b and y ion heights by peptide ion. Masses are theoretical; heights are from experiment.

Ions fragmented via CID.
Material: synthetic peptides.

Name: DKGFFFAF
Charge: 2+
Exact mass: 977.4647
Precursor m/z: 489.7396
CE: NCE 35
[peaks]
166.086 : 44 y1
237.123 : 17 y2
244.129 : 6 b2
301.151 : 4 b3
371.682 : 2 b6^2+
384.192 : 23 y3
407.200 : 27 b7^2+
432.226 : 4 y7^2+
448.219 : 51 b4
531.260 : 50 y4
595.287 : 30 b5
678.329 : 1 y5
735.350 : 10 y6
742.356 : 31 b6
813.393 : 100 b7

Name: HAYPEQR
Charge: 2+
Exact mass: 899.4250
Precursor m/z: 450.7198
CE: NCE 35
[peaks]
175.119 : 12 y1
209.103 : 58 b2
235.113 : 5 b4^2+
303.178 : 53 y2
363.664 : 5 b6^2+
372.167 : 37 b3
382.190 : 7 y6^2+
469.219 : 5 b4
529.273 : 63 y4
598.262 : 37 b5
692.336 : 100 y5
726.321 : 9 b6
763.373 : 33 y6

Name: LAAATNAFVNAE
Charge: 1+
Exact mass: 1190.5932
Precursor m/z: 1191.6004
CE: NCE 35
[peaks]
432.209 : 5 y4
542.293 : 2 b6
579.277 : 2 y5
613.330 : 7 b7
650.314 : 4 y6
760.399 : 17 b8
764.357 : 4 y7
859.467 : 42 b9
865.405 : 7 y8
936.442 : 4 y9
973.510 : 23 b10
1007.479 : 6 y10
1044.547 : 100 b11
1078.516 : 1 y11

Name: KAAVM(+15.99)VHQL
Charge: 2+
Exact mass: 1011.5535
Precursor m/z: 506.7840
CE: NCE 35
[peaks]
200.139 : 3 b2
260.160 : 9 y2
271.176 : 2 b3
370.245 : 6 b4
371.699 : 2 y6^2+
377.207 : 12 b7^2+
397.219 : 12 y3
441.237 : 100 b8^2+
496.288 : 4 y4
517.280 : 2 b5
616.349 : 8 b6
643.323 : 11 y5
742.392 : 7 y6
753.408 : 47 b7
813.429 : 18 y7
884.466 : 31 y8

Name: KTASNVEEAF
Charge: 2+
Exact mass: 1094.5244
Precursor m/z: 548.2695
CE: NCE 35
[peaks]
166.086 : 18 y1
230.150 : 2 b2
237.123 : 15 y2
301.187 : 3 b3
366.166 : 7 y3
388.219 : 3 b4
430.211 : 14 b8^2+
465.730 : 65 b9^2+
495.209 : 19 y4
502.262 : 7 b5
594.277 : 4 y5
601.330 : 23 b6
708.320 : 3 y6
730.373 : 20 b7
795.352 : 4 y7
859.416 : 47 b8
866.389 : 2 y8
930.453 : 100 b9

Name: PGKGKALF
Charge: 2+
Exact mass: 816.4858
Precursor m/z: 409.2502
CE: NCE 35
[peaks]
155.081 : 4 b2
166.086 : 21 y1
234.650 : 4 b5^2+
270.169 : 2 b6^2+
279.170 : 7 y2
283.176 : 8 b3
326.711 : 100 b7^2+
332.213 : 11 y6^2+
340.198 : 2 b4
350.207 : 1 y3
360.724 : 15 y7^2+
468.293 : 10 b5
478.302 : 2 y4
535.324 : 20 y5
539.330 : 9 b6
652.414 : 26 b7
663.419 : 11 y6
720.440 : 20 y7